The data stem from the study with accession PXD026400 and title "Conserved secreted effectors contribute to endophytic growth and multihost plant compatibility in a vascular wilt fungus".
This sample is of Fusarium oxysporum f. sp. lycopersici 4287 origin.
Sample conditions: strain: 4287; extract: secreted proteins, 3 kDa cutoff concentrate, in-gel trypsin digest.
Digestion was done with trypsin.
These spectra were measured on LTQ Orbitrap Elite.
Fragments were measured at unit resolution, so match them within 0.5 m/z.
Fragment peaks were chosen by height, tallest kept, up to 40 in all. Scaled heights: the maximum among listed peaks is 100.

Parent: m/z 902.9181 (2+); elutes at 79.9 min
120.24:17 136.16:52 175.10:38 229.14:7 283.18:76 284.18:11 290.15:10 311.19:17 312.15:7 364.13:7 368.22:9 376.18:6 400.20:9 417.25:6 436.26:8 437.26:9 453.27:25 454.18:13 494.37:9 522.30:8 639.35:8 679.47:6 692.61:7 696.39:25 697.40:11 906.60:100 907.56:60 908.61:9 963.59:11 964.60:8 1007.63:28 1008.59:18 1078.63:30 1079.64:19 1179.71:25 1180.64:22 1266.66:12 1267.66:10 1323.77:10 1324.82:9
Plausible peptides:
1. YFGNGSTATPIGWYDR (confidence 99%)
Formula: C83H113N21O25 | Error: -0.0 ppm | Explained intensity: 78% | Bonds covered: 13 of 15 | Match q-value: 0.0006 | From protein: Putative peptidase domain-containing protein (FOXG_11712, A0A0J9WR72) | Residues: 124-139 | Species: Fusarium oxysporum | Neutral mass: 1803.822 Da
Ions assigned: 906.60 is y7; 283.18 is a2; 907.56 is y7+i; 175.10 is y1; 1078.63 is y9; 1007.63 is y8; 696.39 is y5; 453.27 is y3; 1179.71 is y10; 1180.64 is y10+i; 1079.64 is y9+i; 1008.59 is y8+i; 120.24 is imm. F; 311.19 is b2; 1266.66 is y11; 697.40 is y5+i; 1323.77 is y12; 1267.66 is y11+i; 290.15 is y2; 1324.82 is y12+i; 368.22 is b3; 522.30 is b5-NH3; 639.35 is y4; 436.26 is y3-NH3; 679.47 is y5-NH3